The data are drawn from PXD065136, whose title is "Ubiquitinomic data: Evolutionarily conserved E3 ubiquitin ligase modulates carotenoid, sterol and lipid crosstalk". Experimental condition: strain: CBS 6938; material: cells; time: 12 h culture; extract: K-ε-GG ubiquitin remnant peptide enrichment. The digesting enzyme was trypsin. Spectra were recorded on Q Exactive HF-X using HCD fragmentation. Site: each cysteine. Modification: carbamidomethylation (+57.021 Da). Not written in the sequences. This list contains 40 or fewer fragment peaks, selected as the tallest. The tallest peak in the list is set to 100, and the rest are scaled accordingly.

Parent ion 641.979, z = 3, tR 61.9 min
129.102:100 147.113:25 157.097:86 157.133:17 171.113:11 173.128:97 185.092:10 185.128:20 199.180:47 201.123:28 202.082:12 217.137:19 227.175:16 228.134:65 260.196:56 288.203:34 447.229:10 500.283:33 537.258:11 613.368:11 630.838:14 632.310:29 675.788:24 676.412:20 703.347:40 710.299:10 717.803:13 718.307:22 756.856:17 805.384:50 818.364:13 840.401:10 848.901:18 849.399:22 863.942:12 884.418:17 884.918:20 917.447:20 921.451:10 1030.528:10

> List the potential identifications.
(+43.01)-LASPSEEHLGNHYADLK (strong)

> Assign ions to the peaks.
ion	m/z
a1	129.102
y1	147.113
b1	157.097
internal-LG	171.113
internal-SP	185.092
b2	228.134
y2	260.196
y14^3	537.258
y13^2	756.856
y14^2	805.384
y15^2	848.901
y15^2 isotope	849.399
y16^2	884.418
y16^2 isotope	884.918
y8	917.447
y9	1030.528